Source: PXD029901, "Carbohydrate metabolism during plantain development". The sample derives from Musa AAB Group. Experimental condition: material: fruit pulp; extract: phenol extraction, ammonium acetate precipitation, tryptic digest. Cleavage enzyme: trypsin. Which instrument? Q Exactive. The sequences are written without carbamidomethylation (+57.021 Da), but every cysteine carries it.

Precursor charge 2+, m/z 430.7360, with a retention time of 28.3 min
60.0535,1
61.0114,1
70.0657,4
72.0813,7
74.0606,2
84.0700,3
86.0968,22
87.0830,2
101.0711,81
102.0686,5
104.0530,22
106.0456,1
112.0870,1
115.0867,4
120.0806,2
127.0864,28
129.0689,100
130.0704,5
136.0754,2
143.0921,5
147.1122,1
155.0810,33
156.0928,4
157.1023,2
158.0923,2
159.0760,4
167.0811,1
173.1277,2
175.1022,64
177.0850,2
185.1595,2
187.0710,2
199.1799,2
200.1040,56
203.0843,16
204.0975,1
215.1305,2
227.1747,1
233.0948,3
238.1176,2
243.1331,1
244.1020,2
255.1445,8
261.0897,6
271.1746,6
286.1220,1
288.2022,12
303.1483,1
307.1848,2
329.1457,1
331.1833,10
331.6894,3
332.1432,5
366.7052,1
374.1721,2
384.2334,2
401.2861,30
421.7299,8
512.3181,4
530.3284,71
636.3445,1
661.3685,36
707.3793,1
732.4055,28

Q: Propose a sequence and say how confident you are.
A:
#1 GAAMEILR | confident, 99%

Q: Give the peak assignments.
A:
mz,ion
288.20,y2 +LR
401.29,y3 +I
530.33,y4 +E
661.37,y5 +M
732.41,y6 +A
366.71,y6^2
200.10,b3 +GAA
158.09,y1-NH3
271.17,y2-NH3
512.32,y4-H2O
101.07,a2
421.73,prec-H2O^2
199.18,int. IL-CO
203.08,int. AM
227.17,int. IL
233.09,int. ME-CO
243.13,int. EI
261.09,int. ME
374.17,int. MEI
86.10,Imm-L/I
104.05,Imm-M
112.09,Imm-R-NH3

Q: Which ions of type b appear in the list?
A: b3.